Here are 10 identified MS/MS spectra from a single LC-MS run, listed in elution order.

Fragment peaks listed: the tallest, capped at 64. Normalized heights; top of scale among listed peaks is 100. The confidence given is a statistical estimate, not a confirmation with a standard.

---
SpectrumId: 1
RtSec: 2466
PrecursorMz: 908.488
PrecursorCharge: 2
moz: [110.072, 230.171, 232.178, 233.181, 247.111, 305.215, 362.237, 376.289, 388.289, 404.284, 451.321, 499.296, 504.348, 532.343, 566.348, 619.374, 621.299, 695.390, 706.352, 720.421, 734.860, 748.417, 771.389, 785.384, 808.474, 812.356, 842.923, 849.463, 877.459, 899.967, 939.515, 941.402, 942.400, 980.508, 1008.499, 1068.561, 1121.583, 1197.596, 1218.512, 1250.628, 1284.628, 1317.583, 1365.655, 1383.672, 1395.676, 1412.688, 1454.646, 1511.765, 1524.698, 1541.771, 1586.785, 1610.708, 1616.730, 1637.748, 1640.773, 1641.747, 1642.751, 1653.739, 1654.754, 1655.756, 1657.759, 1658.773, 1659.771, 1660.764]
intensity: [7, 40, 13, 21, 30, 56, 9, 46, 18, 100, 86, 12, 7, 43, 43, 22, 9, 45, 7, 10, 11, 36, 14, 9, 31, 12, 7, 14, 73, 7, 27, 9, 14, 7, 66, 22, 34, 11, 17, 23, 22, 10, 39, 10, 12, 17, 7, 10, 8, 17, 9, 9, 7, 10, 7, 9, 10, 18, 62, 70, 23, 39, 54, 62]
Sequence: (+304.21)-VQSEEMLEDK(+304.21) - 0.99
Chemical formula: C65[13C]14H132N14[15N]4O27S
Theoretical neutral mass: 1814.9581 Da
Matched intensity: 56%
Backbone bonds with an ion: 9 of 9
Precursor neutral mass: 1814.961 Da
Residues whose order the peaks leave open: none
Peak assignments: 451.321 [y1]; 566.348 [y2]; 695.390 [y3]; 808.474 [y4]; 939.515 [y5]; 1068.561 [y6]; 1197.596 [y7]; 1284.628 [y8]; 1412.688 [y9]; 404.284 [b1]; 532.343 [b2]; 619.374 [b3]; 748.417 [b4]; 877.459 [b5]; 1008.499 [b6]; 1121.583 [b7]; 1250.628 [b8]; 1365.655 [b9]; 1395.676 [y9-NH3]; 376.289 [a1]; 504.348 [a2]; 720.421 [a4]; 849.463 [a5]; 980.508 [a6]; 899.967 [prec-NH3^2]; 305.215 [whole tag]

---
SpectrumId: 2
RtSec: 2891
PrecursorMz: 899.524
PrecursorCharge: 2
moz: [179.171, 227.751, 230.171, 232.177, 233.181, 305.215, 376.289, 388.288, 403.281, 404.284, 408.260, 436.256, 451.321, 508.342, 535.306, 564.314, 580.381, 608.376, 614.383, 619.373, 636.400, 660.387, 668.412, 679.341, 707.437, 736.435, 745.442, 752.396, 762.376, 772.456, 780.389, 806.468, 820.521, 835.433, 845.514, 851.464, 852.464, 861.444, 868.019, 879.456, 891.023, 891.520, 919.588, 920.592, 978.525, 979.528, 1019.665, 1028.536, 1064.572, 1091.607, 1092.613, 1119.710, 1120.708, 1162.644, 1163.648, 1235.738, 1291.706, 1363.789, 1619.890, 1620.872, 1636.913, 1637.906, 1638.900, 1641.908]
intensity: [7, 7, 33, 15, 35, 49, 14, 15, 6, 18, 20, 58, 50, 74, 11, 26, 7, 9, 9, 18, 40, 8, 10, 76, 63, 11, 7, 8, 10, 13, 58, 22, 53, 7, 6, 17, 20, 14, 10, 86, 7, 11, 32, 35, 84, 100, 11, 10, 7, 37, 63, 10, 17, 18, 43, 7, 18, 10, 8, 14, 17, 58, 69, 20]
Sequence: (+304.21)-MQDTVVLAQGK(+304.21) - 0.99
Chemical formula: C66[13C]14H138N16[15N]4O23S
Theoretical neutral mass: 1797.0316 Da
Matched intensity: 60%
Backbone bonds with an ion: 10 of 10
Precursor neutral mass: 1797.033 Da
Residues whose order the peaks leave open: none
Peak assignments: 451.321 [y1]; 508.342 [y2]; 636.400 [y3]; 707.437 [y4]; 820.521 [y5]; 919.588 [y6]; 1119.710 [y8]; 436.256 [b1]; 564.314 [b2]; 679.341 [b3]; 780.389 [b4]; 879.456 [b5]; 978.525 [b6]; 1091.607 [b7]; 1162.644 [b8]; 619.373 [y3-NH3]; 762.376 [b4-H2O]; 861.444 [b5-H2O]; 408.260 [a1]; 752.396 [a4]; 851.464 [a5]; 305.215 [whole tag]; 920.592 [y6 iso1]; 979.528 [b6 iso1]

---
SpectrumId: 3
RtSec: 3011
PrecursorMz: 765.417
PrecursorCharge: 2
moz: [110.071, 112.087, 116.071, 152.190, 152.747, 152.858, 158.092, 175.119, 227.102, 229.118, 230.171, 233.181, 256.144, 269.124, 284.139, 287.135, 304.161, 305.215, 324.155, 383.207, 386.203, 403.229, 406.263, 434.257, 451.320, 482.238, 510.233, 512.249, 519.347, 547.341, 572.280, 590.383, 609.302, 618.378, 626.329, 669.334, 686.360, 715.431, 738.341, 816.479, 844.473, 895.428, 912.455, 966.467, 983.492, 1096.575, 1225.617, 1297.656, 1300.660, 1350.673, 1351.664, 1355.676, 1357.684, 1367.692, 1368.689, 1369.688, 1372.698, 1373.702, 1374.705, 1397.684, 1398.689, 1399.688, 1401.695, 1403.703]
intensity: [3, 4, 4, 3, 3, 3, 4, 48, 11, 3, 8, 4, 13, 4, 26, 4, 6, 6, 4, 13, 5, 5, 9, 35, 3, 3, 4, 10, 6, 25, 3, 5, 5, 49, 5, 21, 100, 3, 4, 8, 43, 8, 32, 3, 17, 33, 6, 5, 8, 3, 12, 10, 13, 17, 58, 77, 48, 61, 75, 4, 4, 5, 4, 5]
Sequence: (+304.21)-ELAPEPWVER - 0.99
Chemical formula: C64[13C]7H109N15[15N]2O20
Theoretical neutral mass: 1528.8210 Da
Matched intensity: 56%
Backbone bonds with an ion: 8 of 9
Precursor neutral mass: 1528.819 Da
Residues whose order the peaks leave open: P6-W7
Peak assignments: 175.119 [y1]; 304.161 [y2]; 403.229 [y3]; 686.360 [y5]; 912.455 [y7]; 983.492 [y8]; 1096.575 [y9]; 434.257 [b1]; 547.341 [b2]; 618.378 [b3]; 715.431 [b4]; 844.473 [b5]; 158.092 [y1-NH3]; 287.135 [y2-NH3]; 386.203 [y3-NH3]; 572.280 [y4-NH3]; 669.334 [y5-NH3]; 895.428 [y7-NH3]; 966.467 [y8-NH3]; 406.263 [a1]; 519.347 [a2]; 590.383 [a3]; 816.479 [a5]; 227.102 [internal-PE]; 229.118 [internal-VE]; 256.144 [internal-PW-CO]; 284.139 [internal-PW]; 324.155 [internal-PEP]; 383.207 [internal-PWV]; 510.233 [internal-PEPW]; 512.249 [internal-EPWV]; 609.302 [internal-PEPWV]; 738.341 [internal-PEPWVE]; 112.087 [R-NH3 immonium]; 305.215 [whole tag]

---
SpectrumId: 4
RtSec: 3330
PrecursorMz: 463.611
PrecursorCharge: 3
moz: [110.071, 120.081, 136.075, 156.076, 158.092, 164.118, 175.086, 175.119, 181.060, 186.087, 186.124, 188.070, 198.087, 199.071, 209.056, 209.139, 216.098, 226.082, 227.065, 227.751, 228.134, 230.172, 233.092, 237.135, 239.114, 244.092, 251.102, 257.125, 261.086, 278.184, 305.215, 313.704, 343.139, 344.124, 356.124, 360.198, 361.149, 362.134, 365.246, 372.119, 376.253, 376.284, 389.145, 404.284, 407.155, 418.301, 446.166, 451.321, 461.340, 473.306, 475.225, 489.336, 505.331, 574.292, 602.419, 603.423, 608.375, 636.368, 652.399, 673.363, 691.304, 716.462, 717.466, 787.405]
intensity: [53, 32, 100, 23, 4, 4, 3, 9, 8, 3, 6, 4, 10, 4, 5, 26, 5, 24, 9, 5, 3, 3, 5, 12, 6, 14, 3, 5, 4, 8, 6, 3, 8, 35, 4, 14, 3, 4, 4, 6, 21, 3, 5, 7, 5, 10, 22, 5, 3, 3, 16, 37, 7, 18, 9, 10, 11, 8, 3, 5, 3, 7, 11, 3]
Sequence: (+304.21)-ALLNVVDNAR - 0.99
Chemical formula: C54[13C]7H106N16[15N]2O18
Theoretical neutral mass: 1387.8108 Da
Matched intensity: 21%
Backbone bonds with an ion: 8 of 9
Precursor neutral mass: 1387.811 Da
Residues whose order the peaks leave open: N8-A9
Peak assignments: 175.119 [y1]; 360.198 [y3]; 475.225 [y4]; 574.292 [y5]; 673.363 [y6]; 787.405 [y7]; 376.253 [b1]; 489.336 [b2]; 602.419 [b3]; 716.462 [b4]; 158.092 [y1-NH3]; 461.340 [a2]; 305.215 [whole tag]

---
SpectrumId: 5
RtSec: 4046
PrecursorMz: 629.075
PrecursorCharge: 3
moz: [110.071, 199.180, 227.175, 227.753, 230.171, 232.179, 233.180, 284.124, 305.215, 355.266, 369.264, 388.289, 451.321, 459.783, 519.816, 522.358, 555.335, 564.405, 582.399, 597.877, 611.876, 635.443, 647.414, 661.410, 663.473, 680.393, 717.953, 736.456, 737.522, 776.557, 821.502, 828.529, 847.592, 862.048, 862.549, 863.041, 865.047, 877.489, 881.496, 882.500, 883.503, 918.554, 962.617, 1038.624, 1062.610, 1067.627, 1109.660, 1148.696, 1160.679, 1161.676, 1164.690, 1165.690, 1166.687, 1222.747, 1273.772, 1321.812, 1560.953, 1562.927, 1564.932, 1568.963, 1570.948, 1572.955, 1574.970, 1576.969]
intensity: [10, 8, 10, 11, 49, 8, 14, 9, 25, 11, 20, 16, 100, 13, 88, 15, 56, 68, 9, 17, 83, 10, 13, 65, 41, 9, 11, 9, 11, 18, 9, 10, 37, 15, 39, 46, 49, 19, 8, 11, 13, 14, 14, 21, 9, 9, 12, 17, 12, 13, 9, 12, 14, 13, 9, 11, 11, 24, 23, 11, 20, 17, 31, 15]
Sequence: (+304.21)-K(+304.21)WDALVIK(+304.21) - 0.99
Chemical formula: C71[13C]21H152N14[15N]6O20
Theoretical neutral mass: 1884.2018 Da
Matched intensity: 50%
Backbone bonds with an ion: 7 of 7
Precursor neutral mass: 1884.203 Da
Residues whose order the peaks leave open: none
Peak assignments: 451.321 [y1]; 564.405 [y2]; 663.473 [y3]; 776.557 [y4]; 847.592 [y5]; 962.617 [y6]; 1148.696 [y7]; 737.522 [b1]; 369.264 [b1^2]; 1038.624 [b3]; 519.816 [b3^2]; 1109.660 [b4]; 555.335 [b4^2]; 1222.747 [b5]; 611.876 [b5^2]; 1321.812 [b6]; 661.410 [b6^2]; 717.953 [b7^2]; 305.215 [whole tag]

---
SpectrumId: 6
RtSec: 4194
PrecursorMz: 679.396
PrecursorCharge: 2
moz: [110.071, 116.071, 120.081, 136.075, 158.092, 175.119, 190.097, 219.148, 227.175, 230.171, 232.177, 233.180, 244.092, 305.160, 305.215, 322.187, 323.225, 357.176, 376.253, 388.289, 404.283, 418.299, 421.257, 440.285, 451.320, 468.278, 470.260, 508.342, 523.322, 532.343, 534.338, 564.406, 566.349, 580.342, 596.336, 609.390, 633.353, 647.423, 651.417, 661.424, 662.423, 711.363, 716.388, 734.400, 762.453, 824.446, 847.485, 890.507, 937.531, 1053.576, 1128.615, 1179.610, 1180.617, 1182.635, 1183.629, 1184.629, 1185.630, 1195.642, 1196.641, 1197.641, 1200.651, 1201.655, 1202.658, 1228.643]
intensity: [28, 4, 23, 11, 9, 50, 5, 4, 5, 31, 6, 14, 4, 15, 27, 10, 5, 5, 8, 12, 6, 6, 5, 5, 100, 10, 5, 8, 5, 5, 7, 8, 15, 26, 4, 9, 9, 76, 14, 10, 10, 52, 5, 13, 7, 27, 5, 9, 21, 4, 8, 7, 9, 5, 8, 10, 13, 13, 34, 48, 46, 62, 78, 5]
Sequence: (+304.21)-YQDILVFR - 0.99
Chemical formula: C58[13C]7H101N13[15N]2O16
Theoretical neutral mass: 1356.7726 Da
Matched intensity: 34%
Backbone bonds with an ion: 7 of 7
Precursor neutral mass: 1356.777 Da
Residues whose order the peaks leave open: none
Peak assignments: 175.119 [y1]; 322.187 [y2]; 421.257 [y3]; 534.338 [y4]; 647.423 [y5]; 762.453 [y6]; 890.507 [y7]; 468.278 [b1]; 596.336 [b2]; 711.363 [b3]; 824.446 [b4]; 937.531 [b5]; 158.092 [y1-NH3]; 305.160 [y2-NH3]; 440.285 [a1]; 357.176 [internal-QDI]; 470.260 [internal-QDIL]; 120.081 [F immonium]; 136.075 [Y immonium]; 305.215 [whole tag]

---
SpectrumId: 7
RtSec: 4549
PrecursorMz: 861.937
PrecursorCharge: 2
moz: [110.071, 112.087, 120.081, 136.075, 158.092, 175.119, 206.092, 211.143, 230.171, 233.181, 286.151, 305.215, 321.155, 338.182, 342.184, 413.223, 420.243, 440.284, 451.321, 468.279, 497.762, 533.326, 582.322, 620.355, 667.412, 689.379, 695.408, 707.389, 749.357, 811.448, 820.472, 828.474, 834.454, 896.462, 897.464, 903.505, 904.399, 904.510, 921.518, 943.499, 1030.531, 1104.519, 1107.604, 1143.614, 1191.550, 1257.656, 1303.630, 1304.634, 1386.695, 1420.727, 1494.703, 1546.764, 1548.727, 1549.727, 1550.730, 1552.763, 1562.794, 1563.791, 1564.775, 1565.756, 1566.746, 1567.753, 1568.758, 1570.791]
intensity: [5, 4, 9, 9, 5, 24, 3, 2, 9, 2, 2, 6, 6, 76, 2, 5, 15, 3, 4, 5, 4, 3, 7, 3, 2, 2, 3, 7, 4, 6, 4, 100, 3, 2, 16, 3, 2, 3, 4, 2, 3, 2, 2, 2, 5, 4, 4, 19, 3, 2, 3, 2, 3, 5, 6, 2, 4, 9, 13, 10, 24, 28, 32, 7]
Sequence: (+304.21)-DISSITMFADYR - 0.99
Chemical formula: C70[13C]7H120N16[15N]2O24S
Theoretical neutral mass: 1721.8619 Da
Matched intensity: 32%
Backbone bonds with an ion: 8 of 11
Precursor neutral mass: 1721.859 Da
Residues whose order the peaks leave open: M7-D10
Peak assignments: 175.119 [y1]; 338.182 [y2]; 1303.630 [y11]; 420.243 [b1]; 533.326 [b2]; 620.355 [b3]; 707.389 [b4]; 820.472 [b5]; 921.518 [b6]; 158.092 [y1-NH3]; 321.155 [y2-NH3]; 689.379 [b4-H2O]; 903.505 [b6-H2O]; 112.087 [R-NH3 immonium]; 120.081 [F immonium]; 136.075 [Y immonium]; 305.215 [whole tag]; 904.510 [b6-H2O iso1]

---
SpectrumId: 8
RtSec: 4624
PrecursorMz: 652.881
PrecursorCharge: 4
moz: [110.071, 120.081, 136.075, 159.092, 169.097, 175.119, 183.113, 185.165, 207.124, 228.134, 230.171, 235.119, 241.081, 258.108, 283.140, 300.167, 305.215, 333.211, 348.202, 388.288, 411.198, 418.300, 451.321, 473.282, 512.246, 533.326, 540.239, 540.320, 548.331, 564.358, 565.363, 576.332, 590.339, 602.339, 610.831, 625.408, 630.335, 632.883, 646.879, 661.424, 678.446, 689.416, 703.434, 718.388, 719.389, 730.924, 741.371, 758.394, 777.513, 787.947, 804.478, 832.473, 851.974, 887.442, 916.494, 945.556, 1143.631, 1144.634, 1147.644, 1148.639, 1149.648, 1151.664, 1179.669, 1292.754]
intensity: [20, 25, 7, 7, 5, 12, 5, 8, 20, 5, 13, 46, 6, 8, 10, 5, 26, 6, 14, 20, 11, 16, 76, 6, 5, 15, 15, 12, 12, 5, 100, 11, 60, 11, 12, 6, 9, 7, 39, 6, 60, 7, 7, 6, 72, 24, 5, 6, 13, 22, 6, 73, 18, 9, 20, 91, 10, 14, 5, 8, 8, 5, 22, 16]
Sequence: (+304.21)-LDGEIIPHIPANQEVLNK(+304.21) - 0.99
Chemical formula: C105[13C]14H196N26[15N]4O34
Theoretical neutral mass: 2607.4881 Da
Matched intensity: 72%
Backbone bonds with an ion: 14 of 17
Precursor neutral mass: 2607.495 Da
Residues whose order the peaks leave open: G3-E4, P7-H8, P10-A11
Peak assignments: 451.321 [y1]; 565.363 [y2]; 678.446 [y3]; 777.513 [y4]; 418.300 [b1]; 533.326 [b2]; 719.389 [b4]; 832.473 [b5]; 945.556 [b6]; 1179.669 [b8]; 1292.754 [b9]; 646.879 [b9^2]; 730.924 [b11^2]; 787.947 [b12^2]; 851.974 [b13^2]; 916.494 [b14^2]; 548.331 [y2-NH3]; 661.424 [y3-NH3]; 804.478 [a5]; 169.097 [internal-PA]; 207.124 [internal-PH-CO]; 228.134 [internal-LN]; 235.119 [internal-PH]; 258.108 [internal-QE]; 283.140 [internal-PAN]; 348.202 [internal-IPH]; 411.198 [internal-PANQ]; 540.239 [internal-PANQE]; 630.335 [internal-PHIPAN]; 110.071 [H immonium]; 305.215 [whole tag]

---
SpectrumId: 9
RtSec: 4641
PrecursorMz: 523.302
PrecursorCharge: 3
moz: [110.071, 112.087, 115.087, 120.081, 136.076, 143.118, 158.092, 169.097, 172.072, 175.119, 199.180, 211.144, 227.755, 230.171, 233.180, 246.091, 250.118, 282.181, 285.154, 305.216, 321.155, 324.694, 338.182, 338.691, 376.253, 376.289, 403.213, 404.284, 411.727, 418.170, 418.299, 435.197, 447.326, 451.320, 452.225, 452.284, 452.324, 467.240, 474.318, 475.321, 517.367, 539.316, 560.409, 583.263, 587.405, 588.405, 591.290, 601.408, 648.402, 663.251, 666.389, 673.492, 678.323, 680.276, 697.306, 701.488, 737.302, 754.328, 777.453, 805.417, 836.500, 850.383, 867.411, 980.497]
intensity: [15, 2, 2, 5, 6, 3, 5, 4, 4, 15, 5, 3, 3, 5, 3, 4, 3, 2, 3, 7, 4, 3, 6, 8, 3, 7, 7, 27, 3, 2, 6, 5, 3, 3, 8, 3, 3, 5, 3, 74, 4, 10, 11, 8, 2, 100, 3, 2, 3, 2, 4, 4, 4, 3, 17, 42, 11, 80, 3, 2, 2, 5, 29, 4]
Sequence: (+304.21)-VALLIGNMNYR - 0.99
Chemical formula: C64[13C]7H119N17[15N]2O18S
Theoretical neutral mass: 1566.8877 Da
Matched intensity: 78%
Backbone bonds with an ion: 10 of 10
Precursor neutral mass: 1566.884 Da
Residues whose order the peaks leave open: none
Peak assignments: 175.119 [y1]; 338.182 [y2]; 452.225 [y3]; 583.263 [y4]; 697.306 [y5]; 754.328 [y6]; 867.411 [y7]; 980.497 [y8]; 404.284 [b1]; 475.321 [b2]; 588.405 [b3]; 701.488 [b4]; 158.092 [y1-NH3]; 321.155 [y2-NH3]; 435.197 [y3-NH3]; 680.276 [y5-NH3]; 737.302 [y6-NH3]; 850.383 [y7-NH3]; 376.289 [a1]; 447.326 [a2]; 560.409 [a3]; 673.492 [a4]; 172.072 [internal-GN]; 246.091 [internal-NM]; 285.154 [internal-IGN]; 112.087 [R-NH3 immonium]; 136.076 [Y immonium]; 305.216 [whole tag]

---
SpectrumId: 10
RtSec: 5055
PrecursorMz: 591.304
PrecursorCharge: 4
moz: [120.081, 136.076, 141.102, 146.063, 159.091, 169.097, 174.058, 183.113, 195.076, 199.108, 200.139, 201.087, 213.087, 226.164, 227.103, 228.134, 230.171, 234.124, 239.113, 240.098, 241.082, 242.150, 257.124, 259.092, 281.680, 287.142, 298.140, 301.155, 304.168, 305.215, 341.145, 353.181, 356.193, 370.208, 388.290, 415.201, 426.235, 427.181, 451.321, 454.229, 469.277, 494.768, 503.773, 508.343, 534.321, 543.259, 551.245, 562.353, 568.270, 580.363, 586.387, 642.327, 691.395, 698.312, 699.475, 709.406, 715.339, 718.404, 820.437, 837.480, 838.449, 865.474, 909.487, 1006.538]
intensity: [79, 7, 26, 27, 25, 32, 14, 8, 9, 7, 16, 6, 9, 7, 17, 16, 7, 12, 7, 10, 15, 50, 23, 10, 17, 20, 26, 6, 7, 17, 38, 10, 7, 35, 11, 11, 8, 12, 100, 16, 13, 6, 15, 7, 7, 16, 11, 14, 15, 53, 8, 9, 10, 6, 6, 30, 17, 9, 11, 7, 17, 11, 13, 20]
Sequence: (+42.01)-MLQQVPENINFPAEEEK(+304.21) - 0.99
Chemical formula: C98[13C]7H165N23[15N]2O34S
Theoretical neutral mass: 2361.1847 Da
Matched intensity: 81%
Backbone bonds with an ion: 11 of 16
Precursor neutral mass: 2361.187 Da
Residues whose order the peaks leave open: P6-F11
Peak assignments: 451.321 [y1]; 226.164 [y1^2]; 580.363 [y2]; 709.406 [y3]; 838.449 [y4]; 909.487 [y5]; 1006.538 [y6]; 503.773 [y6^2]; 174.058 [b1]; 287.142 [b2]; 415.201 [b3]; 543.259 [b4]; 642.327 [b5]; 562.353 [y2-H2O]; 281.680 [y2-H2O^2]; 691.395 [y3-H2O]; 820.437 [y4-H2O]; 494.768 [y6-H2O^2]; 146.063 [a1]; 141.102 [internal-PA-CO]; 169.097 [internal-PA]; 199.108 [internal-PE-CO]; 200.139 [internal-QV-CO]; 201.087 [internal-AE]; 227.103 [internal-PE]; 228.134 [internal-QV]; 241.082 [internal-EE-H2O]; 242.150 [internal-LQ]; 257.124 [internal-QQ]; 259.092 [internal-EE]; 298.140 [internal-PAE]; 341.145 [internal-PEN]; 356.193 [internal-QQV]; 370.208 [internal-LQQ]; 427.181 [internal-PAEE]; 454.229 [internal-QVPE]; 469.277 [internal-LQQV]; 568.270 [internal-PENIN]; 715.339 [internal-PENINF]; 120.081 [F immonium]; 305.215 [whole tag]

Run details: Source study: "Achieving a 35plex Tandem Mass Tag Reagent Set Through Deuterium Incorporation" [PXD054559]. Material from Homo sapiens was analysed. Digestion protease: trypsin. Fragmented using HCD.